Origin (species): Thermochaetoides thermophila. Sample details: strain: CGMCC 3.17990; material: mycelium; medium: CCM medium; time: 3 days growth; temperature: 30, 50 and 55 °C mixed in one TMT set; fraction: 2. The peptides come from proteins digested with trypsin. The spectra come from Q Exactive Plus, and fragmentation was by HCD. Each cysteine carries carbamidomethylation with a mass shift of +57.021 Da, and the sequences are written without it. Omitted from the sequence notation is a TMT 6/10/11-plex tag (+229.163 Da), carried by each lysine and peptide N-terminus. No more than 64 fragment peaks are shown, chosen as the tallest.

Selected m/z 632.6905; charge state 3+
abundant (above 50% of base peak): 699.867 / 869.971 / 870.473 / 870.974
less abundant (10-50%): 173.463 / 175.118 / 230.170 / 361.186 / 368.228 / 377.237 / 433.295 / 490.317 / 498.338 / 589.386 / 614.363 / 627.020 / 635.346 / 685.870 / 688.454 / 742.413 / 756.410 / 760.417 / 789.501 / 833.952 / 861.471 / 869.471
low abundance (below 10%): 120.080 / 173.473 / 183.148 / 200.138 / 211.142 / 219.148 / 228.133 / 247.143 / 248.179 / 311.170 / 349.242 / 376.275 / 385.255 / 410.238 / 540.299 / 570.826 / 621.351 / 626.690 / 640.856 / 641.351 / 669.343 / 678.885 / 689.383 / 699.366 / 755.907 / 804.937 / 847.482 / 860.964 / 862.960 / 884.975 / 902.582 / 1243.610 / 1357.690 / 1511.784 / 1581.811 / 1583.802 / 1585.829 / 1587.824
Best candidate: FYENKEELPLR (secure, 99%)
PTMs: only the fixed ones
Share of listed intensity explained: 38%
Backbone bonds with an ion: 9 of 10
Protein match: NADH dehydrogenase [ubiquinone] 1 alpha subcomplex subunit (CTHT_0027690, G0S775)
Protein positions: 161-171
Neutral mass: 1895.050 Da
Order not fixed by the main ion series: N4-K5
What each peak is:
y1 175.118
y3 385.255
y4 498.338
y8^2 614.363
y9^2 678.885
y10^2 760.417
b1 377.237
b2 540.299
b3 669.343
b5^2 570.826
b6^2 635.346
b7^2 699.867
b8^2 756.410
b9^2 804.937
b10^2 861.471
y3-NH3 368.228
a1 349.242
a3 641.351
precursor-H2O^3 626.690
precursor-NH3^3 627.020
imm F 120.080
intact tag 230.170